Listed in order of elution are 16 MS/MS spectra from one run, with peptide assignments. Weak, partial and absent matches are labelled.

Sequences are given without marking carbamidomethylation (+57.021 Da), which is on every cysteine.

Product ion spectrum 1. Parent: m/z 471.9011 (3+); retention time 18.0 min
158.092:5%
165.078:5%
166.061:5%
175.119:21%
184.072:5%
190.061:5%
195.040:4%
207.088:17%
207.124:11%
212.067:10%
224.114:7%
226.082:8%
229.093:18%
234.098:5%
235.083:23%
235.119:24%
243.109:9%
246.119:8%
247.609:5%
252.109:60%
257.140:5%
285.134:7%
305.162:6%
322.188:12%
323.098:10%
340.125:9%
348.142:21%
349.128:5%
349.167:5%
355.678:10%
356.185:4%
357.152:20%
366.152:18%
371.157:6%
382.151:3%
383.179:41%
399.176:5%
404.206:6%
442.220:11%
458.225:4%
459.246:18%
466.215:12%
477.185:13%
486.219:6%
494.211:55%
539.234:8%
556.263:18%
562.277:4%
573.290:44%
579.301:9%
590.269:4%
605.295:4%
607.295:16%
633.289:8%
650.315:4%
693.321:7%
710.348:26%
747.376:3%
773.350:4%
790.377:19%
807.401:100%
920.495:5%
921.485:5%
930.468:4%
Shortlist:
1. HNNQIPHNHFR (0.99)
PTMs: none
Formula: C61H88N24O16
Bonds covered: 9 of 10
Interpreted peaks: 158.092 -> y1-17, 175.119 -> y1, 207.124 -> PH-28 internal, 224.114 -> a2, 229.093 -> NN internal, 234.098 -> b2-18, 235.083 -> b2-17, 235.119 -> PH internal, 243.109 -> NQ internal, 247.609 -> b4^2, 252.109 -> b2, 257.140 -> HF-28 internal, 285.134 -> HF internal, 305.162 -> y2-17, 322.188 -> y2, 348.142 -> b3-18, 349.128 -> b3-17, 355.678 -> y5^2, 357.152 -> NNQ internal, 366.152 -> b3, 399.176 -> NHF internal, 404.206 -> y6^2, 442.220 -> y3-17, 459.246 -> y3, 466.215 -> a4, 477.185 -> b4-17, 486.219 -> PHNH internal, 494.211 -> b4, 556.263 -> y4-17, 573.290 -> y4, 579.301 -> a5, 590.269 -> b5-17, 607.295 -> b5, 633.289 -> PHNHF internal, 693.321 -> y5-17, 710.348 -> y5, 790.377 -> y6-17, 807.401 -> y6, 920.495 -> y7

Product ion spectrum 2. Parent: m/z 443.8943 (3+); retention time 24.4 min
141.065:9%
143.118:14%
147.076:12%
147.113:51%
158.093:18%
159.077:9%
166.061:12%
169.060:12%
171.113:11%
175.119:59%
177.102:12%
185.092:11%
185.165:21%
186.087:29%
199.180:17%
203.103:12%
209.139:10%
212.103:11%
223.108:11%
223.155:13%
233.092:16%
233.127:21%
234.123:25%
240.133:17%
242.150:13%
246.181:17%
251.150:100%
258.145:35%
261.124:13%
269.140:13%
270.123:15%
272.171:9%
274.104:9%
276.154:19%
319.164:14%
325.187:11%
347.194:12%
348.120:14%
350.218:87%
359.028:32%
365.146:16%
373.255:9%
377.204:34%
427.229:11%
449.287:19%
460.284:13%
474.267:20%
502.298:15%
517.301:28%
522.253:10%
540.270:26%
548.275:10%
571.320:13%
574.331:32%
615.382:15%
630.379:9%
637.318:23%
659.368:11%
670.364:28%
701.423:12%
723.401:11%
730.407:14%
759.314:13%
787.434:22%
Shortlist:
1. LHVVEDPYTEK (0.99)
PTMs: none
Formula: C60H92N14O20
Bonds covered: 8 of 10
Interpreted peaks: 147.113 -> y1, 223.155 -> a2, 251.150 -> b2, 258.145 -> y2-18, 276.154 -> y2, 319.164 -> y5^2, 350.218 -> b3, 377.204 -> y3, 449.287 -> b4, 522.253 -> y4-18, 540.270 -> y4, 637.318 -> y5

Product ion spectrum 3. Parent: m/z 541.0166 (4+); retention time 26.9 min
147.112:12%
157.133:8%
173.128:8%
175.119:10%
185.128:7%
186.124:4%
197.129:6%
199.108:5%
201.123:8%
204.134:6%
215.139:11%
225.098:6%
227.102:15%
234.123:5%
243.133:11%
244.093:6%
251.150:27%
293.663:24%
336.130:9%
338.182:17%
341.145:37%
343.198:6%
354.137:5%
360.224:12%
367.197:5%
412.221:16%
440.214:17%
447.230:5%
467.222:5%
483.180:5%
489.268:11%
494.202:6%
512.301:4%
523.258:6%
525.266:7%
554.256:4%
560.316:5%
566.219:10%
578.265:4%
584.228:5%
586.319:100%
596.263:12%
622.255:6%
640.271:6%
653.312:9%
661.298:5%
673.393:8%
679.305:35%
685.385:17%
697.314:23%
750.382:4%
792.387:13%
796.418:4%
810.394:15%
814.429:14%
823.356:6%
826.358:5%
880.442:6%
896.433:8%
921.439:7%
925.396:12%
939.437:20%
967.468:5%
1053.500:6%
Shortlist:
1. ESHASQIEILKGESESSMAK (0.90)
PTMs: none
Formula: C89H149N25O35S
Bonds covered: 6 of 19
Interpreted peaks: 147.112 -> y1, 201.123 -> y2-17, 336.130 -> b3-18, 354.137 -> b3, 494.202 -> b5-18, 523.258 -> y5, 622.255 -> b6-18, 640.271 -> b6, 925.396 -> y9, 1053.500 -> y10

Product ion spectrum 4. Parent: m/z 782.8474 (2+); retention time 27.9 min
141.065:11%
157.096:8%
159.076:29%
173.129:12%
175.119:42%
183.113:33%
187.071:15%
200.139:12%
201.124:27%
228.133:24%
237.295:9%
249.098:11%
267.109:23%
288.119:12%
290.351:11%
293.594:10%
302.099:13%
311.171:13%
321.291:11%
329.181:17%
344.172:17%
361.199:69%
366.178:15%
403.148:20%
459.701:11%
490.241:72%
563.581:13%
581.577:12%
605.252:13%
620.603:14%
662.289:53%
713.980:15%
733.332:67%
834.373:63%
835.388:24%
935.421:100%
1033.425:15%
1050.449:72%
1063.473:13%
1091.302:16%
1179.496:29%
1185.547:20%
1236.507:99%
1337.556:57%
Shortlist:
1. GAVTGEDTTAGDEWR (0.99)
PTMs: none
Formula: C64H97N19O27
Bonds covered: 11 of 14
Interpreted peaks: 141.065 -> TG-18 internal, 159.076 -> TG internal, 173.129 -> VT-28 internal, 175.119 -> y1, 183.113 -> VT-18 internal, 187.071 -> GE internal, 200.139 -> a3, 201.124 -> VT internal, 228.133 -> b3, 288.119 -> TGE internal, 302.099 -> GED internal, 311.171 -> b4-18, 329.181 -> b4, 344.172 -> y2-17, 361.199 -> y2, 403.148 -> TGED internal, 459.701 -> y8-17^2, 490.241 -> y3, 662.289 -> y5, 733.332 -> y6, 834.373 -> y7, 935.421 -> y8, 1033.425 -> y9-17, 1050.449 -> y9, 1179.496 -> y10, 1236.507 -> y11, 1337.556 -> y12

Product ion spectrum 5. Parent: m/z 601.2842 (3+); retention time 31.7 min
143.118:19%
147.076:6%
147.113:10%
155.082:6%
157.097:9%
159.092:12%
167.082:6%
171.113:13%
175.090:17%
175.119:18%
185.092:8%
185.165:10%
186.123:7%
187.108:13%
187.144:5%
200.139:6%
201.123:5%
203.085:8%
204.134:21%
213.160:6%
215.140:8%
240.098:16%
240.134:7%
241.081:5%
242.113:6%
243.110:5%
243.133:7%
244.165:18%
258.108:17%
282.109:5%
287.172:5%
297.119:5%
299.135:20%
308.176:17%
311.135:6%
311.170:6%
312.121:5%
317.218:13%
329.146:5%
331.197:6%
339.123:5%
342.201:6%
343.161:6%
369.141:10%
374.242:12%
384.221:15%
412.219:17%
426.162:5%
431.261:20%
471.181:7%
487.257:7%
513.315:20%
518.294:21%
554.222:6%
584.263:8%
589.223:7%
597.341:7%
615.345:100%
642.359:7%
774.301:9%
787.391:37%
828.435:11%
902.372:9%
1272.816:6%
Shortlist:
1. AMEQEAGGAGLGDPSGGIGK (0.99)
PTMs: none
Formula: C73H120N22O29S
Bonds covered: 12 of 19
Interpreted peaks: 143.118 -> GL-28 internal, 147.113 -> y1, 157.097 -> PS-28 internal, 167.082 -> PS-18 internal, 171.113 -> GL internal, 175.090 -> a2, 185.092 -> PS internal, 186.123 -> y2-18, 187.108 -> y2-17, 203.085 -> b2, 204.134 -> y2, 240.098 -> EQ-18 internal, 242.113 -> PSG internal, 243.110 -> GGAG internal, 258.108 -> EQ internal, 299.135 -> PSGG internal, 308.176 -> y7^2, 311.135 -> QEA-18 internal, 317.218 -> y3, 329.146 -> QEA internal, 343.161 -> GLGD internal, 374.242 -> y4, 412.219 -> PSGGI internal, 431.261 -> y5, 518.294 -> y6, 589.223 -> b5, 597.341 -> y7-18, 615.345 -> y7, 774.301 -> b8, 787.391 -> y9, 902.372 -> b10

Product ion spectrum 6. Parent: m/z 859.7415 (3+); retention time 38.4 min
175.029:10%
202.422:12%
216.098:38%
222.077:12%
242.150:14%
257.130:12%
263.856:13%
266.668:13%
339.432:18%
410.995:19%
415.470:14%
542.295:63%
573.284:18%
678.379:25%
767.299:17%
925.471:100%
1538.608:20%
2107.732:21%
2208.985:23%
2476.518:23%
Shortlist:
1. SQAGSDASYDVVGATSGVPSQAPNSPK (0.60)
Interpreted peaks: 216.098 -> b2, 542.295 -> y5, 925.471 -> y9

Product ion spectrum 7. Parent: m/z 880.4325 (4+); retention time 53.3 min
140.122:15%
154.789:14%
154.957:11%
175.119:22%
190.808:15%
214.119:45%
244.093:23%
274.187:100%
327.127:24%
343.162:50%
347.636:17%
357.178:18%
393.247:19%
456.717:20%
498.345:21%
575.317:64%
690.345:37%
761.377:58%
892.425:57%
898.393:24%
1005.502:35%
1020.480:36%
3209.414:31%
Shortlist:
1. VNEILADHNVDKQISDSKGDTAYLMADVSDVR (0.90)
PTMs: none
Formula: C148H240N42O55S
Bonds covered: 9 of 31
Interpreted peaks: 175.119 -> y1, 214.119 -> b2, 244.093 -> NE internal, 274.187 -> y2, 343.162 -> b3, 357.178 -> NEI internal, 575.317 -> y5, 690.345 -> y6, 761.377 -> y7, 892.425 -> y8, 1005.502 -> y9

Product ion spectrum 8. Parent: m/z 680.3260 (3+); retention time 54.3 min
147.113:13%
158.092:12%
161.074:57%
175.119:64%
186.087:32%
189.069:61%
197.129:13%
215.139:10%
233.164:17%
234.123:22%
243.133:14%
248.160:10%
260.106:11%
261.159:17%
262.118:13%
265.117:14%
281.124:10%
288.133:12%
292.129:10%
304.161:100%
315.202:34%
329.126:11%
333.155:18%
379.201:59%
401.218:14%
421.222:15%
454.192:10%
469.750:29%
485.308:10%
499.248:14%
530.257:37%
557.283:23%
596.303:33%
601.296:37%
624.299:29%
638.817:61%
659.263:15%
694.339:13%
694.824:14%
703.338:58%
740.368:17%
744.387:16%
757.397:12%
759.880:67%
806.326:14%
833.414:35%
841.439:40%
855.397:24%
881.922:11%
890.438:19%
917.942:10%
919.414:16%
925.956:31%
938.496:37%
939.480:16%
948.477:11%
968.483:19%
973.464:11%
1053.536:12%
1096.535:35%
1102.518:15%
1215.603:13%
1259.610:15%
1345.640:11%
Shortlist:
1. GMANFLEYGAIDRAPEER (0.99)
PTMs: none
Formula: C88H135N25O29S
Bonds covered: 12 of 17
Interpreted peaks: 158.092 -> y1-17, 161.074 -> a2, 175.119 -> y1, 186.087 -> AN internal, 189.069 -> b2, 215.139 -> LE-28 internal, 233.164 -> FL-28 internal, 234.123 -> NF-28 internal, 243.133 -> LE internal, 260.106 -> b3, 261.159 -> FL internal, 262.118 -> NF internal, 292.129 -> YGA internal, 304.161 -> y2, 333.155 -> ANF internal, 379.201 -> y6^2, 530.257 -> y4, 557.283 -> y10^2, 601.296 -> y5, 638.817 -> y11^2, 694.339 -> y12-18^2, 694.824 -> y12-17^2, 703.338 -> y12^2, 740.368 -> y6-17, 757.397 -> y6, 759.880 -> y13^2, 833.414 -> y14^2, 855.397 -> y7-17, 881.922 -> y15-17^2, 890.438 -> y15^2, 925.956 -> y16^2, 968.483 -> y8-17, 1096.535 -> y10-17, 1259.610 -> y11-17
Likely interfering peptide: DKDGNEFLLAPPSGDGLPAK (3+, m/z 681.01): 147.113 -> y1, 315.202 -> y3, 485.308 -> y5, 659.263 -> b6, 744.387 -> y8, 806.326 -> b7, 841.439 -> y9, 919.414 -> b8, 938.496 -> y10

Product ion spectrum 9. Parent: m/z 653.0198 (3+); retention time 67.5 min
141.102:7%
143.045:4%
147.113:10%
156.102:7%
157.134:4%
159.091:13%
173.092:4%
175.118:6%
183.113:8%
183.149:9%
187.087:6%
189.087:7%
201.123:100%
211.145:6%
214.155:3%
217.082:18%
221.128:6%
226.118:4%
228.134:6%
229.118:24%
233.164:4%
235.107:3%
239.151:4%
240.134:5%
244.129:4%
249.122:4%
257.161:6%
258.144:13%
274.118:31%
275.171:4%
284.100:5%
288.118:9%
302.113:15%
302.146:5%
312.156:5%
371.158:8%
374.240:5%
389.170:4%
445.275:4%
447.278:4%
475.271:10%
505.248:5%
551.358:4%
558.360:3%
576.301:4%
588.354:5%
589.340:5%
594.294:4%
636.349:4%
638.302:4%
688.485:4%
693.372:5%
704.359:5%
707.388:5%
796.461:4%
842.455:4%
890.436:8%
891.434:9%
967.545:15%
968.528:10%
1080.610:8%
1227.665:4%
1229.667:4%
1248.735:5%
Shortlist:
1. DIISEATFLGNHTLAVQK (0.99)
PTMs: none
Formula: C87H141N23O28
Bonds covered: 10 of 17
Interpreted peaks: 147.113 -> y1, 201.123 -> a2, 229.118 -> b2, 257.161 -> y2-18, 258.144 -> y2-17, 275.171 -> y2, 288.118 -> SEA internal, 374.240 -> y3, 445.275 -> y4, 475.271 -> y9-18^2, 558.360 -> y5, 796.461 -> y7, 967.545 -> y9, 1080.610 -> y10, 1227.665 -> y11

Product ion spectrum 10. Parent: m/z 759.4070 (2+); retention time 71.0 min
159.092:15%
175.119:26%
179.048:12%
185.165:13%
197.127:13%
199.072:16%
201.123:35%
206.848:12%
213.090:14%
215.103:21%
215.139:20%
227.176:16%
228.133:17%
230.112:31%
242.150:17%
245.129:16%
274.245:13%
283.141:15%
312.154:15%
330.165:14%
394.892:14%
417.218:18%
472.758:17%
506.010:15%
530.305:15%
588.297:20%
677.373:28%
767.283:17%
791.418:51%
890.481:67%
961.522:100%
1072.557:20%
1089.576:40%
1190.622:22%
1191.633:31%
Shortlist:
1. VDITQAVNFLQNR (0.99)
PTMs: none
Formula: C66H108N20O21
Bonds covered: 10 of 12
Interpreted peaks: 175.119 -> y1, 197.127 -> IT-18 internal, 215.103 -> b2, 215.139 -> IT internal, 230.112 -> TQ internal, 242.150 -> LQ internal, 312.154 -> DIT-18 internal, 330.165 -> DIT internal, 417.218 -> y3, 472.758 -> y8-17^2, 530.305 -> y4, 677.373 -> y5, 791.418 -> y6, 890.481 -> y7, 961.522 -> y8, 1072.557 -> y9-17, 1089.576 -> y9, 1190.622 -> y10, 1191.633 -> y10 isotope

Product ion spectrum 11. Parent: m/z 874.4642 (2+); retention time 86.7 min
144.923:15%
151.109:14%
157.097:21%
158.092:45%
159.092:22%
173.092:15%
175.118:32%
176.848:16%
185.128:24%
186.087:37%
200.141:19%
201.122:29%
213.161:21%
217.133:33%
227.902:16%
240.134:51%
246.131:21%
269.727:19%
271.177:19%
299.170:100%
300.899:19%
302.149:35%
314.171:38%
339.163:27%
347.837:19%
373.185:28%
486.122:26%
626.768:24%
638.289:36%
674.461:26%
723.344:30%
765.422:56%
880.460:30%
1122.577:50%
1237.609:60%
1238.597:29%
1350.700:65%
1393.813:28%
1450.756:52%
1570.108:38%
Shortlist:
1. NALVLDELDIATSFAR (0.99)
PTMs: none
Formula: C77H126N20O26
Bonds covered: 8 of 15
Interpreted peaks: 158.092 -> a2, 175.118 -> y1, 186.087 -> b2, 271.177 -> a3, 299.170 -> b3, 765.422 -> y7, 880.460 -> y8, 1122.577 -> y10, 1237.609 -> y11, 1350.700 -> y12

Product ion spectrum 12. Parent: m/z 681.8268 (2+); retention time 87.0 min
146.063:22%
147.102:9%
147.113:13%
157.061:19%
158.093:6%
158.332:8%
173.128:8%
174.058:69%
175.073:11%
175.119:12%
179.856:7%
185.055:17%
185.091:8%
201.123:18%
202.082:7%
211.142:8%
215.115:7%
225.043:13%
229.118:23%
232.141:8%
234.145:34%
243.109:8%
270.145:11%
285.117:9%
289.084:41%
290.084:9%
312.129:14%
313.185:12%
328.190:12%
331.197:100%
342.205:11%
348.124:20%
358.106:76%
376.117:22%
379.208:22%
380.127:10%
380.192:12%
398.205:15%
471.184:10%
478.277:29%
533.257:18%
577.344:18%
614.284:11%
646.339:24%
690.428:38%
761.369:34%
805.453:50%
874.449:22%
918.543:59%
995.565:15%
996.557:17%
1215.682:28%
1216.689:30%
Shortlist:
1. [+42.0106]-MDSLIDLSDPSK (0.99)
PTMs: acetylation on the N-terminus
Formula: C57H95N13O23S
Bonds covered: 10 of 11
Interpreted peaks: 146.063 -> a1, 147.113 -> y1, 173.128 -> SL-28 internal, 174.058 -> b1, 185.091 -> PS internal, 201.123 -> SL internal, 229.118 -> ID internal, 234.145 -> y2, 289.084 -> b2, 313.185 -> y3-18, 331.197 -> y3, 342.205 -> LID internal, 348.124 -> a3, 358.106 -> b3-18, 376.117 -> b3, 533.257 -> y5, 646.339 -> y6, 761.369 -> y7, 874.449 -> y8

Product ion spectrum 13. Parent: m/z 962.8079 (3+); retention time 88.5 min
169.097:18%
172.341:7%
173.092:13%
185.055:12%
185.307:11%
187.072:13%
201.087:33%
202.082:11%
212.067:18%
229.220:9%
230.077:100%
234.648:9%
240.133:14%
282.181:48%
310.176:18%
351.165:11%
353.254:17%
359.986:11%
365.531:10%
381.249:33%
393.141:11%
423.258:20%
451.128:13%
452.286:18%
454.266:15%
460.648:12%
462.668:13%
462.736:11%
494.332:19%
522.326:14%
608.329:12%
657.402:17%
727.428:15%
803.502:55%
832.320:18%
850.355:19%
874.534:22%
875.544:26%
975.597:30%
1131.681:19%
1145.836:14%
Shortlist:
1. DNYPFGSSTDASLAEAEGVTAPALVLYK (0.90)
PTMs: none
Formula: C129H196N30O45
Bonds covered: 9 of 27
Interpreted peaks: 202.082 -> a2, 212.067 -> b2-18, 230.077 -> b2, 240.133 -> APA internal, 282.181 -> PAL internal, 310.176 -> y2, 381.249 -> PALV internal, 393.141 -> b3, 423.258 -> y3, 494.332 -> PALVL internal, 522.326 -> y4, 803.502 -> y7, 874.534 -> y8, 975.597 -> y9, 1131.681 -> y11

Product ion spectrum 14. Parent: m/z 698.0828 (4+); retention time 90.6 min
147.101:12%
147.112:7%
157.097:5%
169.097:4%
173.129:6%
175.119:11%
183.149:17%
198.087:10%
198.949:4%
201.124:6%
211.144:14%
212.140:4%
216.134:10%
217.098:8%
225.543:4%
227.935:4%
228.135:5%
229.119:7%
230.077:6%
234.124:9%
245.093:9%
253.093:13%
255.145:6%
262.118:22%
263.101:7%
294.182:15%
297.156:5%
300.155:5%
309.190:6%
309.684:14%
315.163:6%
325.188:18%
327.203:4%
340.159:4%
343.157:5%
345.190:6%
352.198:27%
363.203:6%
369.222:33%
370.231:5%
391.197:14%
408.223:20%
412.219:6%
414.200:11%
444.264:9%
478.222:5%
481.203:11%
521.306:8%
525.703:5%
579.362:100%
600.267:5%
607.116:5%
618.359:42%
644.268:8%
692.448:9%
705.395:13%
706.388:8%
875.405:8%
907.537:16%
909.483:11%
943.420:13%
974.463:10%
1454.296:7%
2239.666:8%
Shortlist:
1. SKFDESLADLYHDLDMGFSPINFK (0.90)
PTMs: none
Formula: C127H185N29O40S
Bonds covered: 11 of 23
Interpreted peaks: 147.112 -> y1, 216.134 -> b2, 294.182 -> y2, 300.155 -> LAD internal, 309.684 -> y5^2, 325.188 -> PIN internal, 345.190 -> b3-18, 363.203 -> b3, 391.197 -> y3-17, 408.223 -> y3, 412.219 -> SPIN internal, 478.222 -> b4, 481.203 -> HDLD internal, 521.306 -> y4, 618.359 -> y5, 705.395 -> y6, 875.405 -> b15^2, 909.483 -> y8

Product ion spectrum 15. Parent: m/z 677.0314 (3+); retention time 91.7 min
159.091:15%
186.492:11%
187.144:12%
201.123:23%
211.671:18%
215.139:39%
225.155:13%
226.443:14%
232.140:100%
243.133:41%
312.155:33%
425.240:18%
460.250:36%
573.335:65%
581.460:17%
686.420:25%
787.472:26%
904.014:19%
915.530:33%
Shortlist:
1. IESLIASAEAEGATILLDGR (0.90)
PTMs: none
Formula: C87H149N23O32
Bonds covered: 7 of 19
Interpreted peaks: 201.123 -> SL internal, 215.139 -> a2, 232.140 -> y2, 243.133 -> b2, 312.155 -> b3-18, 425.240 -> b4-18, 460.250 -> y4, 573.335 -> y5, 686.420 -> y6, 787.472 -> y7, 915.530 -> y9

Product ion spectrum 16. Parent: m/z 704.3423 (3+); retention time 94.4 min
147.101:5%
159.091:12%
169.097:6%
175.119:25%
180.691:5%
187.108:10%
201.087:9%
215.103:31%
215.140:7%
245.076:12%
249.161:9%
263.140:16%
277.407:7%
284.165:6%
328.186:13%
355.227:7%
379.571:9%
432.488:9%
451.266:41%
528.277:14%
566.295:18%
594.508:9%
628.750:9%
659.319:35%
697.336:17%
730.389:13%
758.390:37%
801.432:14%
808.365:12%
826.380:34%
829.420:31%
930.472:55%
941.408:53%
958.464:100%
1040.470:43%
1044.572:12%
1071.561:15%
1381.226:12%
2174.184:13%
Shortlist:
1. RIEEMVAEIVDEMDYLR (0.99)
PTMs: none
Formula: C90H147N23O31S2
Bonds covered: 12 of 16
Interpreted peaks: 175.119 -> y1, 187.108 -> VD-28 internal, 201.087 -> AE internal, 215.103 -> VD internal, 245.076 -> DE internal, 328.186 -> IVD internal, 451.266 -> y3, 528.277 -> b4, 566.295 -> y4, 659.319 -> b5, 697.336 -> y5, 730.389 -> a6, 758.390 -> b6, 801.432 -> a7, 808.365 -> y6-18, 826.380 -> y6, 829.420 -> b7, 930.472 -> a8, 941.408 -> y7, 958.464 -> b8, 1040.470 -> y8, 1071.561 -> b9

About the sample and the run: The specimen is from Madurella mycetomatis. The sample: strain: MM55; material: mycelia; treatment: iron limitation; time: 7 days; medium: iron-deplete yeast nitrogen base with glucose and glutamine, pH 6.5; extract: SDS lysate, FASP tryptic digest. Proteins were proteolysed with trypsin. Fragmentation was carried out by HCD, with Q Exactive as the instrument.